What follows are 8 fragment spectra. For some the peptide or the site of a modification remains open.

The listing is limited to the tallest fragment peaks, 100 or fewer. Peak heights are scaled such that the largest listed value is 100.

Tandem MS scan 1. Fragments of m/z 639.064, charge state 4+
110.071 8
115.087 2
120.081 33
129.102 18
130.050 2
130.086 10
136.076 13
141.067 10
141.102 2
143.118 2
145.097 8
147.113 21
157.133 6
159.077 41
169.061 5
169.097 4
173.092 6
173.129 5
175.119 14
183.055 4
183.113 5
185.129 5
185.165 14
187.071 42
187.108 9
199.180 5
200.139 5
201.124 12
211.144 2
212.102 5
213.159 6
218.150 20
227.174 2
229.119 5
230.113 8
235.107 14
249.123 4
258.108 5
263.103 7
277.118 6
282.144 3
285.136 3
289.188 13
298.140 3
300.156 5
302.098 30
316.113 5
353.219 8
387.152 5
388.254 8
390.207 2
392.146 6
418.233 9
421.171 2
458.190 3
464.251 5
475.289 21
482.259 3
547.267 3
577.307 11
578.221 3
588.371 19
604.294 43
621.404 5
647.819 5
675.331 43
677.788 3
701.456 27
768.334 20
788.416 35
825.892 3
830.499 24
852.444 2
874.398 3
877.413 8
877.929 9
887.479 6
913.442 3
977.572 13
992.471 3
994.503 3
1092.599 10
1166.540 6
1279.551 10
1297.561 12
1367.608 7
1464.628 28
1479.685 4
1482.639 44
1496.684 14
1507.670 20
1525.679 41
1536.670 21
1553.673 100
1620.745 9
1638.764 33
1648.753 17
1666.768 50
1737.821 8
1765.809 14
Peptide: EGLVTAGTASGISDGAGAIVLAGEEAAK and a calcium ion in place of two protons (+37.947 Da), position not fixed by the fragments
Certainty: 0.45
Other contenders: EGIVTAGTASGISDGAGAIVLAGEEAAK with a calcium ion in place of two protons (+37.947 Da) (unlocalised) [0.45]
Ions assigned, taking the likeliest candidate: b(18) (1553.673), b(19) (1666.768), b(17) (1482.639), y(6) (604.294), y(7) (675.331), b(2) (187.071), a(18) (1525.679), a(2) (159.077), y(8) (788.416), a(19) (1638.764), b(17)-H2O (1464.628), y(1) (147.113), y(2) (218.150), y(1)-H2O (129.102), b(19)-H2O (1648.753), internal LV-CO (185.165), y(16) (1496.684), y(3) (289.188), b(14) (1297.561), y(2)-NH3 (201.124), b(14)-H2O (1279.551), y(1)-NH3 (130.086), y(4) (418.233), internal TAG (230.113), y(19)^2+ (877.413), y(3)^2+ (145.097), internal TA (173.092), internal AI-CO (157.133), y(9) (887.479), internal LV (213.159), b(2)-H2O (169.061), internal AGEE (387.152), internal TAG-H2O (212.102), internal AGE (258.108), internal AI (185.129), y(2)-H2O (200.139), b(3) (300.156), internal GEE (316.113), b(3)-H2O (282.144), y(5) (547.267), b(5)-H2O (482.259)

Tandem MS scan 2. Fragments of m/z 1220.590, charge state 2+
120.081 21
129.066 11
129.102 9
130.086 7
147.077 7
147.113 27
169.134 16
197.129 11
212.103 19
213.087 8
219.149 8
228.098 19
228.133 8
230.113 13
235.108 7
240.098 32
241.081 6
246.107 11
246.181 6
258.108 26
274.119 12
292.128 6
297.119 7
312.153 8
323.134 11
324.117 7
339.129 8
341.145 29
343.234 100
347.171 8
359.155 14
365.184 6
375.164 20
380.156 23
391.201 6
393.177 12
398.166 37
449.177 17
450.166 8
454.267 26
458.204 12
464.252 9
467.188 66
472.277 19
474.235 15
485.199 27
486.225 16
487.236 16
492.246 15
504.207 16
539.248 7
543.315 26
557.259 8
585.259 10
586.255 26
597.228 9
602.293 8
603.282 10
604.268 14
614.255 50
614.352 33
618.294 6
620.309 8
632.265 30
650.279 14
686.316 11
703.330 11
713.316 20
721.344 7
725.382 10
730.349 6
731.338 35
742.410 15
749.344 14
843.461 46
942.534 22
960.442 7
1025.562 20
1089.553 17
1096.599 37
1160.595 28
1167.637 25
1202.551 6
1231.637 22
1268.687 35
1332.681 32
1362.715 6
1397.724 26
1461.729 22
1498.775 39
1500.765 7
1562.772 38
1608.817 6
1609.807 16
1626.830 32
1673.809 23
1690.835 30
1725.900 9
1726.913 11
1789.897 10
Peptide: EQTGSFVQTETAAM[+15.9949]VTQAAEPVK via the M+1 peak
Certainty: 0.99
Mods: oxidation on M14
Calculated mass: 2438.1635 Da
Ions assigned: y(3) (343.234), y(8) (843.461), y(15)-CH4SO (1498.775), y(15) (1562.772), y(11)-CH4SO (1096.599), b(4)-H2O (398.166), b(7)-H2O (731.338), y(13)-CH4SO (1268.687), y(6) (614.352), b(2)-H2O (240.098), y(13) (1332.681), y(16)-CH4SO (1626.830), b(6)-H2O (632.265), y(16) (1690.835), b(3)-H2O (341.145), y(11) (1160.595), b(5)-H2O (485.199), y(1) (147.113), y(5) (543.315), y(14)-CH4SO (1397.724), y(4)-H2O (454.267), b(2) (258.108), y(12)-CH4SO (1167.637), y(16)-NH3 (1673.809), y(14) (1461.729), y(12) (1231.637), y(9) (942.534), imm. F (120.081), y(10)-CH4SO (1025.562), y(4) (472.277), internal TGS-H2O (228.098), y(10) (1089.553), internal PV-CO (169.134), y(7) (742.410), b(7) (749.344), b(3) (359.155), b(6) (650.279), a(2) (230.113), internal GSF-H2O (274.119), internal TGSF (393.177), y(17)-CH4SO 13C (1726.913), internal PV (197.129), internal TGS (246.107), y(17) (1789.897), y(7)-NH3 (725.382), y(1)-H2O (129.102), y(17)-CH4SO (1725.900), internal VQ (228.133), y(1)-NH3 (130.086), b(9)-H2O (960.442), internal SF (235.108), internal GSF (292.128), y(2) (246.181), b(2)-NH3 (241.081)

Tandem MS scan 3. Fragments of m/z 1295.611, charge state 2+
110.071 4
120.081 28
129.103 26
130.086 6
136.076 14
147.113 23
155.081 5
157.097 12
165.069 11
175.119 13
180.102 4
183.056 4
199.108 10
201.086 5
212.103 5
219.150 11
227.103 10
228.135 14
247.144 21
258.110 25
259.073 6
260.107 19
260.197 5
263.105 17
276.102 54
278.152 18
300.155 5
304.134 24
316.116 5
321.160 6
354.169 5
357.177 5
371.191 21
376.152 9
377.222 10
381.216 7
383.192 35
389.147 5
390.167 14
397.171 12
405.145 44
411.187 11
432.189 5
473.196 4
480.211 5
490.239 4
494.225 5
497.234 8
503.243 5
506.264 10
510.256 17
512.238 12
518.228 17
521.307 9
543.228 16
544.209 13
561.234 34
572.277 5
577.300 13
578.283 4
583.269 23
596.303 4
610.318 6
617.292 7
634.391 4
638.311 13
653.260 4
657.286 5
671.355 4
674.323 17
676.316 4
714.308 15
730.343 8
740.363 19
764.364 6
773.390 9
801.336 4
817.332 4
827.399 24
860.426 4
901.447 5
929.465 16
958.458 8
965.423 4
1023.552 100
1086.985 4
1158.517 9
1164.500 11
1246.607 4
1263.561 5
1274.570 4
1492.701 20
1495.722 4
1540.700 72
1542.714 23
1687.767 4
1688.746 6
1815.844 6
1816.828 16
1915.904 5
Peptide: GVM[+15.9949]QEIVGAFPGIDEAMSYAEVMK via the M+2 peak
Certainty: 0.99
Mods: oxidation on M3
Calculated mass: 2587.2008 Da
Ions assigned: y(14) (1540.700), internal M[+15.9949]QE (405.145), internal PGID (383.192), b(5) (561.234), imm. F (120.081), a(2) (129.103), y(7) (827.399), b(3) (304.134), y(1) (147.113), internal PGIDEA (583.269), b(15)-NH3 (1542.714), internal QEI (371.191), y(6) (740.363), y(2) (278.152), b(6) (674.323), internal M[+15.9949]QEI (518.228), b(5)-H2O (543.228), internal VGA (228.135), imm. Y (136.076), y(5) (577.300), b(5)-NH3 (544.209), b(2) (157.097), internal PGIDE (512.238), y(4) (506.264), y(3) (377.222), b(7) (773.390), y(10) (1158.517), b(5)-CH4SO (497.234), b(6)-CH4SO (610.318), y(1)-NH3 (130.086), y(17) (1815.844), b(4) (432.189), b(6)-NH3 (657.286), b(9) (901.447), internal AEV (300.155), internal DEA (316.116), y(15) (1687.767)

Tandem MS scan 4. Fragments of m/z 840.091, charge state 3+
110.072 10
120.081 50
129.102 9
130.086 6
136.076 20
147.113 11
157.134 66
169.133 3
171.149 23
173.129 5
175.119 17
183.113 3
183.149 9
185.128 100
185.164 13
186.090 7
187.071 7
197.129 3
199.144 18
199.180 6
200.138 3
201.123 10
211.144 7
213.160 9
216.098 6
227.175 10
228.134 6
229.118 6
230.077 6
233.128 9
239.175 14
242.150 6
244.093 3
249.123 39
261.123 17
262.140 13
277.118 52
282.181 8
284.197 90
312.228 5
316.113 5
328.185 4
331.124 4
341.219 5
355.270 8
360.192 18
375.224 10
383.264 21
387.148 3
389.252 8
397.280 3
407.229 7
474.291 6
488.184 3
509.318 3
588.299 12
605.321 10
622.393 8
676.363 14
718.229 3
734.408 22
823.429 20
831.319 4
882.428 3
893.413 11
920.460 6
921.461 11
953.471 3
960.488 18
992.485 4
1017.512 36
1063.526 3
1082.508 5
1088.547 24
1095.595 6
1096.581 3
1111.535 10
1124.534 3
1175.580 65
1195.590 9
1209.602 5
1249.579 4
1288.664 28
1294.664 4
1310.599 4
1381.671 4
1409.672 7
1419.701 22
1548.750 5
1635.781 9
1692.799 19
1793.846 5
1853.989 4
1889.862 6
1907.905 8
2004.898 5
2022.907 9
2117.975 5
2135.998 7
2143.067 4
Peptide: AIVVLDNTGSEMISAGHFASETIR
Certainty: 0.99
Mods: none
Calculated mass: 2517.2533 Da
Ions assigned: b(2) (185.128), b(3) (284.197), a(2) (157.134), y(11) (1175.580), imm. F (120.081), y(9) (1017.512), y(12) (1288.664), y(10) (1088.547), internal VV-CO (171.149), y(13) (1419.701), b(4) (383.264), y(7) (823.429), y(16) (1692.799), y(8) (960.488), internal VV (199.144), y(1) (175.119), y(6) (676.363), internal IV-CO (185.164), y(11)^2+ (588.299), y(5) (605.321), internal IS (201.123), imm. H (110.072), internal IV (213.160), y(15) (1635.781), y(19) (2022.907), y(3) (389.252), y(18) (1907.905), a(4) (355.270), y(20) (2135.998), internal NT (216.098), internal LD (229.118), internal DN (230.077), y(17) (1793.846), y(14) (1548.750), y(19)-H2O (2004.898), internal IS-CO (173.129), internal IVV (312.228), y(20)-H2O (2117.975), internal VLD (328.185), b(20)-NH3^2+ (992.485), internal DNT (331.124), internal IS-H2O (183.113)

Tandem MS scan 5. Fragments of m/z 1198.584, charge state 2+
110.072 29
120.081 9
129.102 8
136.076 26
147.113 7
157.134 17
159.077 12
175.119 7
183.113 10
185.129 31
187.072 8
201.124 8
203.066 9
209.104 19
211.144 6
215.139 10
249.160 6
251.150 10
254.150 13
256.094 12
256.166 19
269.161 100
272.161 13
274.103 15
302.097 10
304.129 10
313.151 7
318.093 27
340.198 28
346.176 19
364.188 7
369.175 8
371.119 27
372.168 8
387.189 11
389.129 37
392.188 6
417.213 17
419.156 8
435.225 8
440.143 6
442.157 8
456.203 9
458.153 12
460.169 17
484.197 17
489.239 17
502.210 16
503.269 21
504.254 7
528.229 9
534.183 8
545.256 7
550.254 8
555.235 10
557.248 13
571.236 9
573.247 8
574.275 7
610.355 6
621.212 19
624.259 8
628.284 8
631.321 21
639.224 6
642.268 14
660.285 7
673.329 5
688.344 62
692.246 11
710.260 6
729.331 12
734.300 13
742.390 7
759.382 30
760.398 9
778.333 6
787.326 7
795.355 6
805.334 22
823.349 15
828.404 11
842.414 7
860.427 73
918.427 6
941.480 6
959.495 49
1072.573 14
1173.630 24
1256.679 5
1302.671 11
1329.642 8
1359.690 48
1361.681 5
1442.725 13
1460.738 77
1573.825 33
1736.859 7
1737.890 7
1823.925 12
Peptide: LASDDASYITGETIVTAGGAYAHL
Certainty: 0.99
Mods: none
Calculated mass: 2395.1543 Da
Ions assigned: y(2) (269.161), y(15) (1460.738), y(9) (860.427), y(7) (688.344), y(10) (959.495), y(14) (1359.690), internal ASDD (389.129), y(16) (1573.825), b(2) (185.129), y(8) (759.382), imm. H (110.072), y(3) (340.198), internal SDD (318.093), imm. Y (136.076), y(12) (1173.630), b(8)-H2O (805.334), y(6) (631.321), internal AH (209.104), internal SYI-H2O (346.176), a(2) (157.134), b(5) (502.210), b(8) (823.349), internal ASD (274.103), b(7)-H2O (642.268), y(11) (1072.573), b(3)-H2O (254.150), y(15)-H2O (1442.725), b(3) (272.161), internal AS (159.077), internal ASD-H2O (256.094), y(18) (1823.925), b(4) (387.189), y(13) (1302.671), internal IT (215.139), internal VT-H2O (183.113), y(2)-H2O (251.150), internal DDA (302.097), b(6)-H2O (555.235), internal SD (203.066), internal DA (187.072), internal ASYI (435.225), internal YAH (372.168), internal VT (201.124), b(6) (573.247), b(4)-H2O (369.175), internal SYI (364.188), y(9)-H2O (842.414), a(6) (545.256), b(7) (660.285), y(10)-H2O (941.480), a(8) (795.355), b(9)-H2O (918.427)

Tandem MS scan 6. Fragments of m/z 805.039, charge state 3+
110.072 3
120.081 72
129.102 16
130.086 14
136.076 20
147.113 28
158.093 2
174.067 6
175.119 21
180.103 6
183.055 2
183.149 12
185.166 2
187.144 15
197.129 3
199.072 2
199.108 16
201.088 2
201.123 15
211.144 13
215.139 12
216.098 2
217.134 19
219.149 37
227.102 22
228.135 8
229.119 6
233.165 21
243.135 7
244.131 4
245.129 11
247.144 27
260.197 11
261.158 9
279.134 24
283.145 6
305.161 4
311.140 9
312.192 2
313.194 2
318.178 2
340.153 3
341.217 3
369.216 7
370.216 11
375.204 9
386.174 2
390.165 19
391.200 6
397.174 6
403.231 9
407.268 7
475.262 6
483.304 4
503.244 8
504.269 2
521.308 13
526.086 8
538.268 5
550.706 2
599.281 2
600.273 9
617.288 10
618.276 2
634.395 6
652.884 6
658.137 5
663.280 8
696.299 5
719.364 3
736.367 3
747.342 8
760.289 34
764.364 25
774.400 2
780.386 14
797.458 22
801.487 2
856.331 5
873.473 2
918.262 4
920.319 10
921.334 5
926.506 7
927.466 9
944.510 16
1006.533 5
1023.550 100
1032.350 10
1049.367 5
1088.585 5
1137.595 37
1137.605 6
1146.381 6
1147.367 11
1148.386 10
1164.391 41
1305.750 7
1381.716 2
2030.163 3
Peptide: VFIM[+15.9949]DNC[+57.0215]EDLIPEYLNFIK with an aluminium ion in place of three protons (+23.958 Da) (unlocalised)
Certainty: 0.90
Ions assigned: y(8) (1023.550), imm. F (120.081), b(9) (1164.391), a(2) (219.149), b(6) (760.289), y(1) (147.113), b(2) (247.144), internal PEYLNF (764.364), internal PE (227.102), y(6) (797.458), imm. Y (136.076), internal PEY (390.165), internal PE-CO (199.108), y(1)-H2O (129.102), internal DL-CO (201.123), y(1)-NH3 (130.086), y(4) (521.308), internal IP (211.144), internal IP-CO (183.149), y(2) (260.197), b(9)-NH3 (1147.367), b(8)-NH3 (1032.350), b(7) (920.319), y(4)^2+ (261.158), internal LNF (375.204), internal LN (228.135), y(3) (407.268), y(7) (926.506), internal YLN (391.200), y(5) (634.395), internal DL (229.119), b(9)-H2O (1146.381), internal YLNF (538.268), y(8)-NH3 (1006.533), b(8) (1049.367)

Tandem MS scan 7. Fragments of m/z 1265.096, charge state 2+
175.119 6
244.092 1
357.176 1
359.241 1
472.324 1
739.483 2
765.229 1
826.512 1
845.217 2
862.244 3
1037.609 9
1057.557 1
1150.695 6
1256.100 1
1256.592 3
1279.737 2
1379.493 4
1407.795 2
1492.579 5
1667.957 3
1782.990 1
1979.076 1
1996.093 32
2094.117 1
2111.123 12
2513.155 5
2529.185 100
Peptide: C[+39.9949]C[+57.0215]DDGRDFLQELPNSPAVIALR
Certainty: 0.75
Other contenders: something unlisted [0.25]
Ions assigned: parent (2529.185), y(18) (1996.093), y(19) (2111.123), y(10) (1037.609), y(1) (175.119), y(11) (1150.695), b(12) (1492.579), b(11) (1379.493), b(7) (862.244), y(15) (1667.957), parent-NH3^2+ (1256.592), y(7) (739.483), b(7)-NH3 (845.217), y(12) (1279.737), y(13) (1407.795), y(8) (826.512), y(4) (472.324), y(3) (359.241), parent-H2O^2+ (1256.100), y(18)-NH3 (1979.076)

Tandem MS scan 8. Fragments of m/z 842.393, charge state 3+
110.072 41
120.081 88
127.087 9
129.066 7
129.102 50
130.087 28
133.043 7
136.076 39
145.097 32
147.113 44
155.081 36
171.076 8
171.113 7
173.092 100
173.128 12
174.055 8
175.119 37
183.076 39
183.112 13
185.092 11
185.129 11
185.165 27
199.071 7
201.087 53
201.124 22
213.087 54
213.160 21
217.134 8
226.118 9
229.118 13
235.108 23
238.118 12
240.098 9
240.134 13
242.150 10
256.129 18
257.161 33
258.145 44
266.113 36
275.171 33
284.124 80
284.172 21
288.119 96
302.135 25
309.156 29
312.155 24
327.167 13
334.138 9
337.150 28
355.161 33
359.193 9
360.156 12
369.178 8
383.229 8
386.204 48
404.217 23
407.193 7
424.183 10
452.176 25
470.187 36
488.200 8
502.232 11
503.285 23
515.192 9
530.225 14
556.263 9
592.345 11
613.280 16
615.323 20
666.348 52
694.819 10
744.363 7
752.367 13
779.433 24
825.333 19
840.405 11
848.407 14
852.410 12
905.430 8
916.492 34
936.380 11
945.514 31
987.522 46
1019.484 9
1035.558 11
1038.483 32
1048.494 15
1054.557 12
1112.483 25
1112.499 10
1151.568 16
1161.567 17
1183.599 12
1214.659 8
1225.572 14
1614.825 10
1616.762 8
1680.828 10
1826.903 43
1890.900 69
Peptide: EATADFPDVW[+31.9898]M[+15.9949]NIAHIYVEQK
Certainty: 0.85
Other contenders: something unlisted [0.15]
Mods: dioxidation on W10 and oxidation on M11
Calculated mass: 2524.1580 Da
Ions assigned: a(2) (173.092), internal TAD (288.119), imm. F (120.081), b(3)-H2O (284.124), y(15) (1890.900), internal PD (213.087), b(2) (201.087), y(5) (666.348), y(1)-H2O (129.102), y(3)-H2O (386.204), y(8) (987.522), y(2)-NH3 (258.145), y(1) (147.113), y(15)-CH4SO (1826.903), imm. H (110.072), imm. Y (136.076), b(2)-H2O (183.076), b(5)-H2O (470.187), y(7) (916.492), y(2) (275.171), b(4)-H2O (355.161), y(2)-H2O (257.161), y(1)-NH3 (130.087), b(3) (302.135), internal PDV (312.155), y(6) (779.433), y(4) (503.285), y(3) (404.217), internal VE-CO (201.124), internal PDVW[+31.9898] (530.225), internal VE (229.118), internal DFP (360.156), internal PD-CO (185.092), internal IA (185.129), y(13)-CH4SO (1614.825), y(16)^2+ (1019.484), internal ADF (334.138), y(10) (1214.659), b(5) (488.200)

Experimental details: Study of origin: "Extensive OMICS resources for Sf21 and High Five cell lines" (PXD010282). The study covers Spodoptera frugiperda and Trichoplusia ni. Cleavage enzyme: trypsin. Fragment m/z values are singly charged equivalents where a charge could be assigned, and as recorded otherwise.